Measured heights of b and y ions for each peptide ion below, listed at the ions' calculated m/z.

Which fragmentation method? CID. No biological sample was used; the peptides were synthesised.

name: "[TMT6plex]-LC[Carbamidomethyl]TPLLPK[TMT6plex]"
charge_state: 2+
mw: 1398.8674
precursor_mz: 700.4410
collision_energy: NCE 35
ms2:
  343.254: 18  # b1
  376.276: 20  # y1
  449.302: 1  # y6(2+)
  473.328: 100  # y2
  503.285: 19  # b2
  529.318: 1  # y7(2+)
  586.413: 16  # y3
  604.333: 36  # b3
  796.549: 50  # y5
  814.469: 18  # b5
  897.597: 11  # y6
  927.553: 57  # b6
  1024.606: 8  # b7
  1057.628: 19  # y7

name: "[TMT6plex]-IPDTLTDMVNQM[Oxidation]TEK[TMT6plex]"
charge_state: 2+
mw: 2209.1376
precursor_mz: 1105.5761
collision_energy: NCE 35
ms2:
  343.254: 38  # b1
  376.276: 25  # y1
  555.334: 75  # b3
  606.366: 12  # y3
  769.466: 12  # b5
  934.453: 25  # y14(2+)
  985.540: 100  # b7
  995.503: 38  # y6
  1116.581: 12  # b8
  1215.649: 25  # b9
  1225.612: 50  # y8
  1340.639: 12  # y9
  1441.686: 12  # y10
  1655.818: 38  # y12
  1867.898: 62  # y14

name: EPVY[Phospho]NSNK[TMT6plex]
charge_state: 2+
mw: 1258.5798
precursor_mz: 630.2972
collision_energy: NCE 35
ms2:
  326.171: 1  # b3
  346.200: 2  # y4(2+)
  376.276: 68  # y1
  467.715: 21  # y5(2+)
  490.319: 63  # y2
  517.250: 51  # y6(2+)
  565.776: 18  # y7(2+)
  569.201: 37  # b4
  577.351: 100  # y3
  683.244: 3  # b5
  691.394: 63  # y4
  770.276: 22  # b6
  884.319: 8  # b7
  934.423: 26  # y5
  1033.492: 2  # y6

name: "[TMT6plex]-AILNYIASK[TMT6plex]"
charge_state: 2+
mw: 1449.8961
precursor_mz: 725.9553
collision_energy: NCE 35
ms2:
  301.207: 66  # b1
  376.276: 31  # y1
  414.291: 79  # b2
  463.308: 59  # y2
  519.313: 2  # y7(2+)
  527.375: 67  # b3
  534.345: 100  # y3
  641.418: 71  # b4
  647.429: 83  # y4
  804.482: 79  # b5
  810.492: 53  # y5
  917.566: 70  # b6
  924.535: 85  # y6
  988.603: 50  # b7
  1037.619: 97  # y7
  1075.635: 18  # b8
  1150.703: 38  # y8

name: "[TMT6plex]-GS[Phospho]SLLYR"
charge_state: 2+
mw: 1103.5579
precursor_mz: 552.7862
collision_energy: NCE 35
ms2:
  175.119: 17  # y1
  287.192: 4  # b1
  338.182: 54  # y2
  451.266: 67  # y3
  454.190: 22  # b2
  541.222: 6  # b3
  564.350: 9  # y4
  651.382: 100  # y5
  654.306: 32  # b4
  767.390: 58  # b5
  818.381: 2  # y6
  930.453: 26  # b6

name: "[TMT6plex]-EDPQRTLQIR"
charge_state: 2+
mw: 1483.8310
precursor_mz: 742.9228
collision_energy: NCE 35
ms2:
  359.213: 4  # b1
  393.751: 1  # y6(2+)
  474.240: 54  # b2
  506.307: 100  # y8(2+)
  529.346: 1  # y4
  563.820: 13  # y9(2+)
  599.325: 1  # b8(2+)
  630.393: 3  # y5
  655.867: 2  # b9(2+)
  699.351: 2  # b4
  855.452: 5  # b5
  1011.606: 42  # y8
  1126.633: 2  # y9
  1310.727: 5  # b9

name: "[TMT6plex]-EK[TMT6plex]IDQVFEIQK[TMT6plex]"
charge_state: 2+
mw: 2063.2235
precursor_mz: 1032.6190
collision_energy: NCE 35
ms2:
  359.213: 2  # b1
  376.276: 14  # y1
  504.334: 18  # y2
  536.824: 4  # b5(2+)
  586.358: 8  # b6(2+)
  617.418: 22  # y3
  618.345: 4  # y8(2+)
  659.892: 5  # b7(2+)
  716.471: 17  # b2
  724.414: 16  # b8(2+)
  746.461: 11  # y4
  780.956: 5  # b9(2+)
  829.555: 10  # b3
  844.985: 5  # b10(2+)
  853.516: 32  # y10(2+)
  893.529: 23  # y5
  944.582: 100  # b4
  992.598: 10  # y6
  1072.640: 15  # b5
  1120.656: 52  # y7
  1171.709: 17  # b6
  1235.683: 17  # y8
  1318.777: 11  # b7
  1348.767: 10  # y9
  1447.820: 27  # b8
  1560.904: 16  # b9
  1688.962: 12  # b10
  1706.025: 5  # y10